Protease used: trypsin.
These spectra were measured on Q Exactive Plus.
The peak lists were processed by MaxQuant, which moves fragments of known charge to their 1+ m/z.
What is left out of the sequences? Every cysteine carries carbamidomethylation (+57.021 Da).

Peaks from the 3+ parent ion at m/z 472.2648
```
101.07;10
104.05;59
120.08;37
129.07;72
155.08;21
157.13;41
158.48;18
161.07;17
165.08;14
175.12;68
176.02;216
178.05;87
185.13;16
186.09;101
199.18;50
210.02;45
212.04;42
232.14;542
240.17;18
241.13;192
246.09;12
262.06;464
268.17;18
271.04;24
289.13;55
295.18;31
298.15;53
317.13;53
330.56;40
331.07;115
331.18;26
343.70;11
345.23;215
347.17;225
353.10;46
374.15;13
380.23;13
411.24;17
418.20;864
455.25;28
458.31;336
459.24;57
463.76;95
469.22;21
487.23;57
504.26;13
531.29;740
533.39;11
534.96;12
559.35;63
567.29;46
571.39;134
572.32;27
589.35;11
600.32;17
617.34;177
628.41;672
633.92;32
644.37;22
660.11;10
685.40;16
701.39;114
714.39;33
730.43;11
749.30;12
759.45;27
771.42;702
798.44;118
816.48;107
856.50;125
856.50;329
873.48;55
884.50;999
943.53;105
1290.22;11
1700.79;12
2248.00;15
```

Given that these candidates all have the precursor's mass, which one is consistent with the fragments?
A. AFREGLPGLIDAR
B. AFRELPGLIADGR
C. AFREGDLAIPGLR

It is B, AFRELPGLIADGR.

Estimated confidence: 99%
Fragment ions:
ion	m/z
y1	175.12
y2	232.14
y3	347.17
y4	418.20
y5	531.29
y6	644.37
y7	701.39
y8	798.44
b4	504.26
b5	617.34
b6	714.39
b7	771.42
b8	884.50
b4-NH3	487.23
b5-NH3	600.32
a5	589.35
a8	856.50
internal-PG	155.08
internal-IA-CO	157.13
internal-IA	185.13
internal-LPG	268.17
immonium F	120.08